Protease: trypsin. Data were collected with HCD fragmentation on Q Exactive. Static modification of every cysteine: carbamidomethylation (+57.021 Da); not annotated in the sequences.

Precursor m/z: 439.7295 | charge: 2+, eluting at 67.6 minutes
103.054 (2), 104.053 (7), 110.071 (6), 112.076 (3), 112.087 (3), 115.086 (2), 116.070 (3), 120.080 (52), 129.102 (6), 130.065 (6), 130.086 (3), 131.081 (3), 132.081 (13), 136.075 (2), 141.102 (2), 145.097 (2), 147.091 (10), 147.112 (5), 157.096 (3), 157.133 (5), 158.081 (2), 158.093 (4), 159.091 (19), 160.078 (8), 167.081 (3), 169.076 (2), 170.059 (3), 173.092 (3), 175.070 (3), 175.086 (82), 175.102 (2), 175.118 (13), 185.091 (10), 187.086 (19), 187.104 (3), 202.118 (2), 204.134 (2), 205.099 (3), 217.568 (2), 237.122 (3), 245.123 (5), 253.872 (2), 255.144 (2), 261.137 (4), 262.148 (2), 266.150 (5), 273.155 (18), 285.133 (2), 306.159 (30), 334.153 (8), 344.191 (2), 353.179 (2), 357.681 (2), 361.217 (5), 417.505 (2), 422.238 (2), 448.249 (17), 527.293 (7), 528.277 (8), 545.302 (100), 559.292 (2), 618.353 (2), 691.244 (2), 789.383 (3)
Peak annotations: 175.118 y1, 262.148 y2, 361.217 y3, 448.249 y4, 545.302 y5, 273.155 y5++, 334.153 b2, 158.093 y1-NH3, 245.123 y2-NH3, 344.191 y3-NH3, 527.293 y5-H2O, 528.277 y5-NH3, 357.681 y6-NH3++, 306.159 a2, 157.096 int PS-CO, 167.081 int PS-H2O, 185.091 int PS, 112.087 imm. R-NH3, 120.080 imm. F, 159.091 imm. W
Possible sequences:
* FWPSVSR (confident, 98%)
Molecular formula: C42H59N11O10; Theoretical neutral mass: 877.4446 Da; Matched intensity: 56%; Bond coverage: 5 of 6; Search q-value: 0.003; Precursor neutral mass: 877.444 Da; Order not shown by the fragments: F1-W2